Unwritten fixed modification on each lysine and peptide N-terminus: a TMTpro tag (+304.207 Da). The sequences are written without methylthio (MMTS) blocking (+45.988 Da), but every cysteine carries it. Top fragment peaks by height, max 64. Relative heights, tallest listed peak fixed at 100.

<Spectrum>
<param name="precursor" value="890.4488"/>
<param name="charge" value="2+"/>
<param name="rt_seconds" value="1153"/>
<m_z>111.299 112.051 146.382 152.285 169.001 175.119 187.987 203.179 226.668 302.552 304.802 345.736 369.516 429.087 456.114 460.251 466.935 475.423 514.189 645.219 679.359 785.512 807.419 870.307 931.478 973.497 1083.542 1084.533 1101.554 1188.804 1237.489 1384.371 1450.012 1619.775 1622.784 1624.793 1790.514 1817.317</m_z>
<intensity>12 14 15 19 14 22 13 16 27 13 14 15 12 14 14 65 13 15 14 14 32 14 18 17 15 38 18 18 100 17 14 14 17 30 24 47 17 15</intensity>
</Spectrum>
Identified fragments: 175.119: y1 +R, 460.251: y4 +PTS, 973.497: y9, 1101.554: y10 +Q, 679.359: b4, 807.419: b5 +Q, 1083.542: y10-H2O, 1084.533: y10-NH3
Candidate: ASTDQPVTSEPTSR, probability 0.80; or something else, probability 0.20

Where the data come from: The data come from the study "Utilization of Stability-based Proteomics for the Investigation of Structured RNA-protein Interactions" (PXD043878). Species sampled: Homo sapiens. Experimental condition: strain: LNCaP; material: nuclear lysate. enzyme=trypsin. The fragmentation method was HCD, and the measurements were made on Orbitrap Exploris 480.